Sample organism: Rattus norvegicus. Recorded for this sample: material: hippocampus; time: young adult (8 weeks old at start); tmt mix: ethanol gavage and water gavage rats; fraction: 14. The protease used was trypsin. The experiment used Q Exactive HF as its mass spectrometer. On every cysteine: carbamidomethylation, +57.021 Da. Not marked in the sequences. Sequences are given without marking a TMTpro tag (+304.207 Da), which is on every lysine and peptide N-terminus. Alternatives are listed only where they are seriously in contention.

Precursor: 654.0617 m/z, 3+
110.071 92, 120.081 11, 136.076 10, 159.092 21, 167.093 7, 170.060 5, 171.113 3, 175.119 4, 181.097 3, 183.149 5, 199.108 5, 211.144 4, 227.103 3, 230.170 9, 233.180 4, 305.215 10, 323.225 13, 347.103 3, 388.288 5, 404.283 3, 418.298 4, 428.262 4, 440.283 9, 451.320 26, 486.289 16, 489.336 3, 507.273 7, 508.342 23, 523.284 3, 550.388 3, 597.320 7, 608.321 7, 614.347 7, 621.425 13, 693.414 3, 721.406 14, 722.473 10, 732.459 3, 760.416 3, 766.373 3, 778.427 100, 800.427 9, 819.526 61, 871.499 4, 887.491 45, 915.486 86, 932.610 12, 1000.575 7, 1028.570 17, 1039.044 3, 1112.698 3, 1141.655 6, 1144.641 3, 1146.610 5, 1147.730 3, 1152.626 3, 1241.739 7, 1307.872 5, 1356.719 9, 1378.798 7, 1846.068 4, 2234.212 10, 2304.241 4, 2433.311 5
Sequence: SDTLGHILPTLGK (confidence 99%)
Modifications: only the fixed ones; Monoisotopic mass: 1959.1650 Da; Precursor error: -0.9 ppm; Bond coverage: 11 of 12; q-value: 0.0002; Observed mass: 1959.163 Da; Residues the ladder does not order: S1-D2
Fragment ions:
110.071 92 imm(H), 120.081 11 unassigned, 136.076 10 unassigned, 159.092 21 unassigned, 167.093 7 unassigned, 170.060 5 unassigned, 171.113 3 internal-LG, 175.119 4 unassigned, 181.097 3 internal-PT-H2O, 183.149 5 internal-LP-CO, 199.108 5 internal-PT, 211.144 4 internal-LP, 227.103 3 unassigned, 230.170 9 unassigned, 233.180 4 unassigned, 305.215 10 cleaved tag, 323.225 13 unassigned, 347.103 3 unassigned, 388.288 5 unassigned, 404.283 3 unassigned, 418.298 4 unassigned, 428.262 4 unassigned, 440.283 9 unassigned, 451.320 26 y1, 486.289 16 unassigned, 489.336 3 unassigned, 507.273 7 b2, 508.342 23 y2, 523.284 3 unassigned, 550.388 3 unassigned, 597.320 7 unassigned, 608.321 7 b3, 614.347 7 unassigned, 621.425 13 y3, 693.414 3 a4, 721.406 14 b4, 722.473 10 y4, 732.459 3 unassigned, 760.416 3 b5-H2O, 766.373 3 unassigned, 778.427 100 b5, 800.427 9 unassigned, 819.526 61 y5, 871.499 4 unassigned, 887.491 45 a6, 915.486 86 b6, 932.610 12 y6, 1000.575 7 a7, 1028.570 17 b7, 1039.044 3 unassigned, 1112.698 3 unassigned, 1141.655 6 b8, 1144.641 3 unassigned, 1146.610 5 unassigned, 1147.730 3 unassigned, 1152.626 3 unassigned, 1241.739 7 unassigned, 1307.872 5 unassigned, 1356.719 9 unassigned, 1378.798 7 unassigned, 1846.068 4 unassigned, 2234.212 10 unassigned, 2304.241 4 unassigned, 2433.311 5 unassigned